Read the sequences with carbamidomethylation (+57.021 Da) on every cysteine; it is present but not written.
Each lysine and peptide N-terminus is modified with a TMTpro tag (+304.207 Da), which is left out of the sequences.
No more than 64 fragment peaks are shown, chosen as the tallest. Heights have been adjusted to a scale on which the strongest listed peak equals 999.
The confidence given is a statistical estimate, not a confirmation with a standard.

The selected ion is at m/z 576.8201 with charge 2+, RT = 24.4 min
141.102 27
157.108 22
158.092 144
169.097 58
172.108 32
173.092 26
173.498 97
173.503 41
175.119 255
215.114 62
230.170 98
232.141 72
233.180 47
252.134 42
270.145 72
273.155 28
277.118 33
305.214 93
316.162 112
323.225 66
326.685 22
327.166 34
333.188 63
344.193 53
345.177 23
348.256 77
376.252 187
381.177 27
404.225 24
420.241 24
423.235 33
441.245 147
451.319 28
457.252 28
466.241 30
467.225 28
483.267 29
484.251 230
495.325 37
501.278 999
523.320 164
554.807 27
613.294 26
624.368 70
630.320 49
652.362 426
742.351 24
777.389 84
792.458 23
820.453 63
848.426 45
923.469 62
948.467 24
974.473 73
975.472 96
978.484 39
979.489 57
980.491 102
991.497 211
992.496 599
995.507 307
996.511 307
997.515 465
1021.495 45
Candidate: AFEPATGR (very high, 99%)
Mods: only the fixed ones
From protein: 4-trimethylaminobutyraldehyde dehydrogenase (Aldh9a1, Q9JLJ3)
Order not shown by the fragments: none
Fragment assignments: 141.102 [internal PA-CO], 157.108 [y(1)-H2O], 158.092 [y(1)-NH3], 169.097 [internal PA], 173.092 [internal AT], 175.119 [y(1)], 215.114 [y(2)-NH3], 232.141 [y(2)], 252.134 [internal PAT-H2O], 270.145 [internal PAT], 277.118 [internal FE], 305.214 [intact tag], 316.162 [y(3)-NH3], 327.166 [internal PATG], 333.188 [y(3)], 348.256 [a(1)], 376.252 [b(1)], 404.225 [y(4)], 483.267 [y(5)-H2O], 484.251 [y(5)-NH3], 495.325 [a(2)], 501.278 [y(5)], 523.320 [b(2)], 613.294 [y(6)-NH3], 624.368 [a(3)], 630.320 [y(6)], 652.362 [b(3)], 777.389 [y(7)], 792.458 [a(5)], 820.453 [b(5)]

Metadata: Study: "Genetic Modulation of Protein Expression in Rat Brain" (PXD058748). Organism: Rattus norvegicus. Conditions of this sample: material: whole brain. The protease here was trypsin. Acquisition details: instrument Orbitrap Fusion, fragmentation HCD.